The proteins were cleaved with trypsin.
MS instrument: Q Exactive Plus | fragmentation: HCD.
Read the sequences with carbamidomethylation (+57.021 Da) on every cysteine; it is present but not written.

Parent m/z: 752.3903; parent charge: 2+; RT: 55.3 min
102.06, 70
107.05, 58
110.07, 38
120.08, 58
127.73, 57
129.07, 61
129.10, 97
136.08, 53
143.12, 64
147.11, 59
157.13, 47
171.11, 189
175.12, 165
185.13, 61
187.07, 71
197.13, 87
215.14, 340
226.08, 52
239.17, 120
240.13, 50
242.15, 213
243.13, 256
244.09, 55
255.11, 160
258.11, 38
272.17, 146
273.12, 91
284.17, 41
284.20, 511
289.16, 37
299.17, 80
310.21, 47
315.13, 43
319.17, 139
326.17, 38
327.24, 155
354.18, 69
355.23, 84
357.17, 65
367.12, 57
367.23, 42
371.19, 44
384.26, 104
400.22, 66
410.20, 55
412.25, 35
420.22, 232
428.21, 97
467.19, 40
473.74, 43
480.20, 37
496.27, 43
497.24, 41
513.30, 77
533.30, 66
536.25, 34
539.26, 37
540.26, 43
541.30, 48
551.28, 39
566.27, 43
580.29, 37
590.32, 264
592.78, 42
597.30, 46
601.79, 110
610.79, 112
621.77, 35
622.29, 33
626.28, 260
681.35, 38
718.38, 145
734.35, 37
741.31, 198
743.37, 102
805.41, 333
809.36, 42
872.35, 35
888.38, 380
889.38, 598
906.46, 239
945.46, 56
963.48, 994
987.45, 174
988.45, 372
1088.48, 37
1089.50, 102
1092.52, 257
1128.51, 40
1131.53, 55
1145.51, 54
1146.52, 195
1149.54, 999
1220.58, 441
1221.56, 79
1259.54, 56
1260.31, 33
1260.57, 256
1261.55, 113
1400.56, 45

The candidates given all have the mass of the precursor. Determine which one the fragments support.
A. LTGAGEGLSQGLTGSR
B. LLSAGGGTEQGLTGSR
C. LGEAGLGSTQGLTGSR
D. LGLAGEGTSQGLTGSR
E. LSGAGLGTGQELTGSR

LGLAGEGTSQGLTGSR, listed as D. Matched b and y fragment ions: 9 for A, 6 for B, 12 for C, 18 for D and 4 for E.

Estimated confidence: 99%
Ions assigned: 102.06 = imm(E); 129.07 = internal-AG; 143.12 = a2; 157.13 = internal-LA-CO; 171.11 = b2; 175.12 = y1; 185.13 = internal-LA; 187.07 = internal-GE; 197.13 = internal-LT-H2O; 215.14 = internal-LT; 226.08 = internal-GEG-H2O; 242.15 = internal-GLA; 244.09 = internal-GEG; 255.11 = internal-SQG-H2O; 258.11 = internal-AGE; 273.12 = internal-SQG; 284.20 = b3; 299.17 = internal-QGL; 315.13 = internal-AGEG; 319.17 = y3; 327.24 = a4; 355.23 = b4; 371.19 = internal-LAGE; 384.26 = a5; 400.22 = internal-QGLT; 412.25 = b5; 420.22 = y4; 513.30 = a6; 533.30 = y5; 541.30 = b6; 566.27 = y12-H2O^2; 590.32 = y6; 601.79 = y13-H2O^2; 610.79 = y13^2; 681.35 = b8-H2O; 718.38 = y7; 743.37 = parent-H2O^2; 805.41 = y8; 906.46 = y9; 945.46 = y10-H2O; 963.48 = y10; 1092.52 = y11; 1131.53 = y12-H2O; 1149.54 = y12; 1220.58 = y13
Probable second peptide in the scan: LENGTVFDSSYNR, 2+, precursor 751.35. Ions: 243.13 = b2; 289.16 = y2; 357.17 = b3; 539.26 = y4; 626.28 = y5; 741.31 = y6; 888.38 = y7; 987.45 = y8; 1145.51 = y10